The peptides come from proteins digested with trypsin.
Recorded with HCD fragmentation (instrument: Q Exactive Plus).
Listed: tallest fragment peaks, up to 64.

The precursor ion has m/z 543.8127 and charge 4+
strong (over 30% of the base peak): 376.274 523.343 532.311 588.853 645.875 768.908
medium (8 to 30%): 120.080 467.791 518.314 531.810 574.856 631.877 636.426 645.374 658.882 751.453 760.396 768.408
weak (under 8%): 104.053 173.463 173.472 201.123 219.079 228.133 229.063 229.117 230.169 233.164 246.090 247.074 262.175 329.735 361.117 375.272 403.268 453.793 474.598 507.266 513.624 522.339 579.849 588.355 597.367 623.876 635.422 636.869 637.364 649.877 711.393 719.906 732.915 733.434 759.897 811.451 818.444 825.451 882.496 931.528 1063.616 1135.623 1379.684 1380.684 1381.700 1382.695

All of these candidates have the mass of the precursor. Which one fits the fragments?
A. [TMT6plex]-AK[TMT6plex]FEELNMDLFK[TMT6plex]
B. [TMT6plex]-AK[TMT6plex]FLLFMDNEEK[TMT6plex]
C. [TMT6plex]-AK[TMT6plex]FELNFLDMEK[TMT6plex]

Final answer: A, [TMT6plex]-AK[TMT6plex]FEELNMDLFK[TMT6plex].

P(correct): 0.99
Ion assignments: y1 (376.274) | y2 (523.343) | y2(2+) (262.175) | y3 (636.426) | y4 (751.453) | y5 (882.496) | b2(2+) (329.735) | b3(2+) (403.268) | b4(2+) (467.791) | b5 (1063.616) | b5(2+) (532.311) | b6(2+) (588.853) | b7(2+) (645.875) | b8(2+) (711.393) | b9(2+) (768.908) | b10(2+) (825.451) | b6-18(2+) (579.849) | b7-18(2+) (636.869) | b7-17(2+) (637.364) | b9-18(2+) (759.897) | b9-17(2+) (760.396) | DL-28 internal (201.123) | MD-28 internal (219.079) | LN internal (228.133) | DL internal (229.117) | NM internal (246.090) | MD internal (247.074) | NMD internal (361.117) | M immonium (104.053) | F immonium (120.080) | intact tag (230.169)